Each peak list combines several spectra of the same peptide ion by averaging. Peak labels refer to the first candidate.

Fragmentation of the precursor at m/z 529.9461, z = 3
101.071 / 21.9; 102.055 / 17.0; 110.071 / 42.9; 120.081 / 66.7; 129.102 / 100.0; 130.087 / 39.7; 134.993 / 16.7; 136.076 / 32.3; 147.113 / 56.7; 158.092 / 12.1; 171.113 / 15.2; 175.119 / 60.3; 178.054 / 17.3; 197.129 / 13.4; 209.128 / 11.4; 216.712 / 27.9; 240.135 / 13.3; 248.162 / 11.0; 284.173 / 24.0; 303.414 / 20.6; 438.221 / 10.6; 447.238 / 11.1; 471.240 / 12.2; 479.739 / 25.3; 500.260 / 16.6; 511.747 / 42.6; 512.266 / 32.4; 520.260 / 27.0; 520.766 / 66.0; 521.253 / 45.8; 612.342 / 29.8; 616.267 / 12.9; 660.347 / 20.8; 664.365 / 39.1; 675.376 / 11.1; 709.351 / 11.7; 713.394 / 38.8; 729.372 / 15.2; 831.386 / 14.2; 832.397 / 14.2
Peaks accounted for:
m/z 101.071: Q immonium
m/z 110.071: H immonium
m/z 120.081: b2-18^2+
m/z 129.102: y1-18
m/z 130.087: y1-17
m/z 147.113: y1
m/z 240.135: b2-17
m/z 284.173: y2
m/z 438.221: b8^2+
m/z 479.739: b9-18^2+
m/z 612.342: y5
m/z 660.347: b6
m/z 713.394: y6
m/z 729.372: b7-18
Top candidate: KQQAGFSQTSQIHK (90%)
Modifications: none | Molecular formula: C68H110N22O22 | Calculated monoisotopic mass: 1586.8165 Da | Order not shown by the fragments: K1-F6, S7-Q8, S10-I12

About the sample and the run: The sample analysed here came from Escherichia coli. Which fragmentation method? HCD.